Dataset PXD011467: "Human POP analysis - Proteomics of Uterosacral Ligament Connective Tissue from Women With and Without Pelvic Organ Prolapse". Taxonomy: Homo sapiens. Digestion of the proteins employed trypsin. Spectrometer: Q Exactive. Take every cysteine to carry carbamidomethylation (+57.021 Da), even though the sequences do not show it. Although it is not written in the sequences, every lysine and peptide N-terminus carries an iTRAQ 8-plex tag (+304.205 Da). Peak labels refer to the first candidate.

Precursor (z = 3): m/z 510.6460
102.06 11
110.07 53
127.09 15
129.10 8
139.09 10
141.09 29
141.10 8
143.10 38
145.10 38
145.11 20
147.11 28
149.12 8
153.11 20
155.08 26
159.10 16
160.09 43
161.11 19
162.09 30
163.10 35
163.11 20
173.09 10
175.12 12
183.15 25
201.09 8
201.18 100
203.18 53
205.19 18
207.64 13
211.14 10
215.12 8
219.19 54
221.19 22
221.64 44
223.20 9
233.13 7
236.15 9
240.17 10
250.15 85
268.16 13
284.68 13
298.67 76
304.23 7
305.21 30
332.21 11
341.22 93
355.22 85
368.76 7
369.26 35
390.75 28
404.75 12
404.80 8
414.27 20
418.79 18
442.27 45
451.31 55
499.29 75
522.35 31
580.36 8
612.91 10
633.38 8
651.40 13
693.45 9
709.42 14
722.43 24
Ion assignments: 451.31 is y1 +K, 522.35 is y2 +A, 651.40 is y3 +E, 722.43 is y4 +A, 442.27 is b1 +H, 221.64 is b1++, 499.29 is b2 +G, 250.15 is b2++, 298.67 is b3++ +P, 709.42 is b4 +L, 355.22 is b4++, 404.75 is b5++ +V, 633.38 is y3-H2O, 414.27 is a1, 268.16 is internal-GPL, 102.06 is E immonium, 110.07 is H immonium, 305.21 is whole tag
Matches: {"HGPLVAEAK": 0.99}
Formula: C55[13C]14H116N18[15N]2O18
Calculated mass: 1528.9187 Da
Mass error: -1.6 ppm
Intensity explained: 40%
Backbone bonds with an ion: 8 of 8
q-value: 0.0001
Source protein: Tenascin-X (TNXB, P22105)
Protein's organism: Homo sapiens
Precursor neutral mass: 1528.916 Da